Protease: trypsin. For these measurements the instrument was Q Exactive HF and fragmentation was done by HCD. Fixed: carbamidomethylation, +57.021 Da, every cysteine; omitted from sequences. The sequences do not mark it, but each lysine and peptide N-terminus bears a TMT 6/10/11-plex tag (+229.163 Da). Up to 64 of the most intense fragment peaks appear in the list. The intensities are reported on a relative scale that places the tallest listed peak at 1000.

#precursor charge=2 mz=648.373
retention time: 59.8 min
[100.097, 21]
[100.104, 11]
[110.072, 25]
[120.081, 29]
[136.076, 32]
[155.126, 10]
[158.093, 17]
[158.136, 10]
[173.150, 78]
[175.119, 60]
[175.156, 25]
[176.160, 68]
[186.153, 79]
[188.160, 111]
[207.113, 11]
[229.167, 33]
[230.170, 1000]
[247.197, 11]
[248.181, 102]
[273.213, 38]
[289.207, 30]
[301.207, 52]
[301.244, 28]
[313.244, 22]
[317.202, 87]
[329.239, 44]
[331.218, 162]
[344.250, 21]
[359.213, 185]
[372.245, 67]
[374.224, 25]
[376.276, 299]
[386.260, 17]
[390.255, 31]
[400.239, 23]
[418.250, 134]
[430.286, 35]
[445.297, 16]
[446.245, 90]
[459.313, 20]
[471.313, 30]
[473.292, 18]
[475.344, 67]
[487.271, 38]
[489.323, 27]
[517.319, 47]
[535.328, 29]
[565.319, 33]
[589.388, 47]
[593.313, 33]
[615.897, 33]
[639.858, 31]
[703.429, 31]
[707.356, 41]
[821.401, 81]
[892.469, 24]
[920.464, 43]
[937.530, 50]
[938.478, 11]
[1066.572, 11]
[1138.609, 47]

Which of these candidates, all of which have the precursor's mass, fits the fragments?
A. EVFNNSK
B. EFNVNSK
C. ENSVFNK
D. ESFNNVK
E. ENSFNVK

Choice D, ESFNNVK.

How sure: 99%
Annotated peaks: {"whole tag": 230.170, "y1": 376.276, "b1": 359.213, "a1": 331.218, "a2": 418.250, "b2": 446.245, "b5": 821.401, "y2": 475.344, "y6": 937.530, "y3": 589.388, "b6": 920.464, "b4": 707.356, "a3": 565.319, "b3": 593.313, "y4": 703.429, "precursor-NH3++": 639.858, "imm(F)": 120.081, "a6": 892.469}